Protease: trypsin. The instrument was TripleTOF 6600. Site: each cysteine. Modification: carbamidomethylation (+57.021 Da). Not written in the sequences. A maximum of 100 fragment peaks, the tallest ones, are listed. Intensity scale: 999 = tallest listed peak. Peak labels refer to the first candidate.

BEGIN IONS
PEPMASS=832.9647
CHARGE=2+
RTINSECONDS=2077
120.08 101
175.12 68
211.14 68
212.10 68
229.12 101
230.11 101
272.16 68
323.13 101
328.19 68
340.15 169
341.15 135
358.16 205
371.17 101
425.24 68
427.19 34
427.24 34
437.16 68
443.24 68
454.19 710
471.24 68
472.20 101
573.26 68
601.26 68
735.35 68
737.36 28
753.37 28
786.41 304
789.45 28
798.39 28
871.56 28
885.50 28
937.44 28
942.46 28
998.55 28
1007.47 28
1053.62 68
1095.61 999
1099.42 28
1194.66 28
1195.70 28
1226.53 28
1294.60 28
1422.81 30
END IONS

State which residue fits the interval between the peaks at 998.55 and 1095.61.
The interval measures 97.06 and matches proline (P), residue mass 97.05.

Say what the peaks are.
175.12 [y1 +R]; 786.41 [y7]; 885.50 [y8 +V]; 443.24 [y8++]; 998.55 [y9 +I]; 1095.61 [y10 +P]; 1194.66 [y11 +V]; 1422.81 [y13 +DL]; 358.16 [b3 +ELD]; 471.24 [b4 +L]; 340.15 [b3-H2O]; 211.14 [internal-PI]; 229.12 [internal-LD]

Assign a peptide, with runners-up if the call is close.
ELDLVPIVPQDSLAR
Confidence: 99%

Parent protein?
Ferritin (FER1, A0A1S2XL47), residues 66 to 80.

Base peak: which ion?
The peak at m/z 1095.61 is y10: the last 10 residues (PIVPQDSLAR), charge 1+.

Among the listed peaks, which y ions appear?
y1, y7, y8, y9, y10, y11 and y13.

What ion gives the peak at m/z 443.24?
For m/z 443.24, the assignment is y8++: the last 8 residues (VPQDSLAR), charge 2+.